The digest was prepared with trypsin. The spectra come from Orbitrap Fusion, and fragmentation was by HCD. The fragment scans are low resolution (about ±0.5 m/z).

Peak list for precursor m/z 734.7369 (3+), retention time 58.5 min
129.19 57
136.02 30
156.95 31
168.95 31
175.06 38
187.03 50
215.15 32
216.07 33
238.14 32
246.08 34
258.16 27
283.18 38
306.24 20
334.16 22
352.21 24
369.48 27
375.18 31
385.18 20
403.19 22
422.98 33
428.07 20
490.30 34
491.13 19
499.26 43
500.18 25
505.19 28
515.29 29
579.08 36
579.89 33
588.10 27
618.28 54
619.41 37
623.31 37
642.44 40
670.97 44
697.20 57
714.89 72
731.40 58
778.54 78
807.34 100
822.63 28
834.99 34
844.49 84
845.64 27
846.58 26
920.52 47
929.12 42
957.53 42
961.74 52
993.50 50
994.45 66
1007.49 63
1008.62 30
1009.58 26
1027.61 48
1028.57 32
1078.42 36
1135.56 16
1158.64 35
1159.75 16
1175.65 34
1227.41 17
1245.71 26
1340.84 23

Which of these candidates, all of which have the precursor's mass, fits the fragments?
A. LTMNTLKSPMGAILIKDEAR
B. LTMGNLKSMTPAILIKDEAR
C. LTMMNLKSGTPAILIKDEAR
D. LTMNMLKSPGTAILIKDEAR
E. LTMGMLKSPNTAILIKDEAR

Option E.

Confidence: firm, 99%
Ions assigned:
y1 +R	175.06
y2 +A	246.08
y3 +E	375.18
y4 +D	490.30
y5 +K	618.28
y6 +I	731.40
y7 +L	844.49
y8 +I	957.53
y9 +A	1028.57
y9++	515.29
y12 +PNT	1340.84
y12++	670.97
y13++ +S	714.89
y14++ +K	778.54
y15++ +L	834.99
y17++ +GM	929.12
y18++ +M	994.45
y19+++ +T	697.20
b2 +LT	215.15
b4 +MG	403.19
b11++	588.10
b12 +A	1245.71
b12++	623.31
b4-H2O	385.18
a2	187.03
y7 iso1	845.64